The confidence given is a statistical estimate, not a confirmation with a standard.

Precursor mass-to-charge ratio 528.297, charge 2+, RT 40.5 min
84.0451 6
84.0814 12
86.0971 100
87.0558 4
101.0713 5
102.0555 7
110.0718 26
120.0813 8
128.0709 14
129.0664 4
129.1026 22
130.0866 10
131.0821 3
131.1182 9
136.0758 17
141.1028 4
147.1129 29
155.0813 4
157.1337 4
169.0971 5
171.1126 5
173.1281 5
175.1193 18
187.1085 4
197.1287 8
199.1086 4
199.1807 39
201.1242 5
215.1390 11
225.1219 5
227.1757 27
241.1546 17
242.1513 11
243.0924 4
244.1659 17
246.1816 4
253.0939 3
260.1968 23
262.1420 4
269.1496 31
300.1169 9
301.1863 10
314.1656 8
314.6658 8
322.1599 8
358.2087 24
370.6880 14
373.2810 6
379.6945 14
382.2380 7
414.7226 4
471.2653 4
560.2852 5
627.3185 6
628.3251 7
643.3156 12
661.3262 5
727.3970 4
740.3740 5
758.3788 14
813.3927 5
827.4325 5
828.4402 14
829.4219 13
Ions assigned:
ion	m/z
y1	175.1193
y5	560.2852
y6	661.3262
y7	758.3788
y7++	379.6945
y8	829.4219
b2	227.1757
y6-H2O	643.3156
y6-H2O++	322.1599
y7-H2O	740.3740
y7-H2O++	370.6880
a2	199.1807
imm(L/I)	86.0971
imm(N)	87.0558
Plausible peptides:
1. ILAPTSNSPR | 0.99
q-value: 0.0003
Species: Caenorhabditis elegans
Precursor neutral mass: 1054.579 Da
Residues the ladder does not order: S6-P9

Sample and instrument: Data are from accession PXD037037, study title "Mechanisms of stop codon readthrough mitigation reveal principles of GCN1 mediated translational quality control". Organisms in this study: Caenorhabditis elegans and Homo sapiens. Proteins were digested with trypsin. Which instrument and fragmentation? Q Exactive HF and HCD.